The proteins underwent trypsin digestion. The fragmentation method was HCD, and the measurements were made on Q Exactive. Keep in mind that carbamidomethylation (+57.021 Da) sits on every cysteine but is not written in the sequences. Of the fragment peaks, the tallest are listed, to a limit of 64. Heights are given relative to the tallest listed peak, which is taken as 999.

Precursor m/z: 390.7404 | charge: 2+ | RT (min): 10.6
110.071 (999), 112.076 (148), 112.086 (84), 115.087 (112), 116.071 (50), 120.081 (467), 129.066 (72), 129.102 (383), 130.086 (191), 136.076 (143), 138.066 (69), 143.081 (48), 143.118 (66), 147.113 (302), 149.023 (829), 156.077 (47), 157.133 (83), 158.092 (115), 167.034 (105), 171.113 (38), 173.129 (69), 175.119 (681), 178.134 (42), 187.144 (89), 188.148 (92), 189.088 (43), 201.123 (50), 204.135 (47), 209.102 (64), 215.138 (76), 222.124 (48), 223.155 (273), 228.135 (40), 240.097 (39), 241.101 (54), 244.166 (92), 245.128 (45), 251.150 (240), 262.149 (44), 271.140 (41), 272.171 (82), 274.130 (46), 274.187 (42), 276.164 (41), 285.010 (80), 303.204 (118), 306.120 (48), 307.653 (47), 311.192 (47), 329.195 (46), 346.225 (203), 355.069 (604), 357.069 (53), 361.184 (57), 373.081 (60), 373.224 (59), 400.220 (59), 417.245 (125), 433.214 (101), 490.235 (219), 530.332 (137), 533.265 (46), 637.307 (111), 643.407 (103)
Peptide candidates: {"HLIVNGK": "98%"}
Mods: none
Formula: C35H61N11O9
Theoretical neutral mass: 779.4654 Da
Observed mass: 779.466 Da
Order not shown by the fragments: V4-N5
Marked peaks:
110.071 999 imm H
112.076 148 ?
112.086 84 ?
115.087 112 ?
116.071 50 ?
120.081 467 ?
129.066 72 ?
129.102 383 y1-H2O
130.086 191 y1-NH3
136.076 143 ?
138.066 69 ?
143.081 48 ?
143.118 66 ?
147.113 302 y1
149.023 829 ?
156.077 47 ?
157.133 83 ?
158.092 115 ?
167.034 105 ?
171.113 38 ?
173.129 69 ?
175.119 681 ?
178.134 42 ?
187.144 89 ?
188.148 92 ?
189.088 43 ?
201.123 50 ?
204.135 47 y2
209.102 64 ?
215.138 76 ?
222.124 48 ?
223.155 273 a2
228.135 40 ?
240.097 39 ?
241.101 54 ?
244.166 92 ?
245.128 45 ?
251.150 240 b2
262.149 44 ?
271.140 41 internal VNG
272.171 82 ?
274.130 46 ?
274.187 42 ?
276.164 41 ?
285.010 80 ?
303.204 118 ?
306.120 48 ?
307.653 47 ?
311.192 47 ?
329.195 46 ?
346.225 203 b3-H2O
355.069 604 ?
357.069 53 ?
361.184 57 ?
373.081 60 ?
373.224 59 ?
400.220 59 y4-NH3
417.245 125 y4
433.214 101 ?
490.235 219 ?
530.332 137 y5
533.265 46 ?
637.307 111 ?
643.407 103 y6